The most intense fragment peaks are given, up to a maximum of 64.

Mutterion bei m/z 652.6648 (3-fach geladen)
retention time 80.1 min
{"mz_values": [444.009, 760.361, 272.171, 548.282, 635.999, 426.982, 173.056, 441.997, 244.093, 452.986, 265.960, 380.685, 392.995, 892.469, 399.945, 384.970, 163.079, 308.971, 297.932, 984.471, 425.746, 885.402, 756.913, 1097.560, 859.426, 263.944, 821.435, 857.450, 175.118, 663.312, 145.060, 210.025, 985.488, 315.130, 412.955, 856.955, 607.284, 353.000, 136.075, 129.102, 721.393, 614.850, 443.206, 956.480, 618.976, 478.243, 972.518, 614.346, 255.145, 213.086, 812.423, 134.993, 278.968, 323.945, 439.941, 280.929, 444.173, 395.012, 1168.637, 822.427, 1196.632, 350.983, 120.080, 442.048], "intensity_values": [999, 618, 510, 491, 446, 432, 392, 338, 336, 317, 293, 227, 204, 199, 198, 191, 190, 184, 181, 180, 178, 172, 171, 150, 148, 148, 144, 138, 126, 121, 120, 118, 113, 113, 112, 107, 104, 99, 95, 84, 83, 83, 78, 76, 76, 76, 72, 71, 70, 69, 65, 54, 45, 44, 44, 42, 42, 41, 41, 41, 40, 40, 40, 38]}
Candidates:
#1 [Carbamyl]-EAAEAVDRVIVPDFEPR, 90%
Mods: carbamylation on the N-terminus
Elemental formula: C85H134N24O29
Precursor mass error: -1.2 ppm
Bond coverage: 14 of 16
Observed mass: 1954.973 Da
Order not shown by the fragments: V6-D7, F14-E15
Peak annotations:
mz,ion
120.080,imm F
145.060,a1
173.056,b1
175.118,y1
213.086,internal PD
244.093,b2
255.145,y2-NH3
272.171,y2
315.130,b3
380.685,y6 2+
443.206,b8 2+
444.173,b4
478.243,y8-NH3 2+
548.282,y4
614.346,y10 2+
614.850,y10 2+ isotope
663.312,y5
721.393,y12 2+
756.913,y13 2+
760.361,y6
812.423,y14-H2O 2+
821.435,y14 2+
856.955,y15 2+
857.450,y15 2+ isotope
859.426,y7
885.402,b8
892.469,y16 2+
956.480,a9
972.518,y8
984.471,b9
1097.560,b10
1168.637,a11
1196.632,b11

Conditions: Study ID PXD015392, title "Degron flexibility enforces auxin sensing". The specimen is from Arabidopsis thaliana. Enzymatic digestion was performed using trypsin. Instrument: Q Exactive Plus.